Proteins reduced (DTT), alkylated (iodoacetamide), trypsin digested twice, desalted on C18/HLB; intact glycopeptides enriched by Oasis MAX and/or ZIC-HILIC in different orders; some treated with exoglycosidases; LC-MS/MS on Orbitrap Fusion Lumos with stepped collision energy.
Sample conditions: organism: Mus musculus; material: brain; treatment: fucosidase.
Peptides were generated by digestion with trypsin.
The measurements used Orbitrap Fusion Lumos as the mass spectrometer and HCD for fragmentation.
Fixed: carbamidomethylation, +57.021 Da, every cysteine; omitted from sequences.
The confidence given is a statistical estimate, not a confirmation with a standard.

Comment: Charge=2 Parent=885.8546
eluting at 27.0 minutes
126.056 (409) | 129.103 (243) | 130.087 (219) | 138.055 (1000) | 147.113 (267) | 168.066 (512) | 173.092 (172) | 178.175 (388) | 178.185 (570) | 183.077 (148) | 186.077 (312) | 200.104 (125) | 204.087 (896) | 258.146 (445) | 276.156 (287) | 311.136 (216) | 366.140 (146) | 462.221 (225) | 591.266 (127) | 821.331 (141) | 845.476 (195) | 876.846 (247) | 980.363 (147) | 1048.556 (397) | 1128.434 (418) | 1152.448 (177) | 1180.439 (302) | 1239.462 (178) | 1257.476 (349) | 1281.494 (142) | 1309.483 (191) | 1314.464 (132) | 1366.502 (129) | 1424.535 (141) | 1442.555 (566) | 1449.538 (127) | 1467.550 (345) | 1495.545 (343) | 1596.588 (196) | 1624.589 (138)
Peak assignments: y1-H2O 129.103, y1-NH3 130.087, y1 147.113, a2 173.092, b2-H2O 183.077, AQ internal 200.104, y2-H2O 258.146, y2 276.156, b3-H2O 311.136, y4 462.221, y5 591.266, y15^2 821.331, parent-H2O^2 876.846, b9 980.363, y10 1128.434, a11 1152.448, b11 1180.439, y11-H2O 1239.462, y11 1257.476, a12 1281.494, b12 1309.483, b13 1366.502, y13-H2O 1424.535, y13 1442.555, a14 1467.550, b14 1495.545, a15 1596.588, b15 1624.589
Suggested sequence: EAQGQEGEEAEEGEEK, carrying a sodium ion in place of a proton (+21.982 Da) at an undetermined site
Posterior probability: 0.90
Source protein: Neurofilament heavy polypeptide (Nefh, P19246)
Neutral mass: 1769.695 Da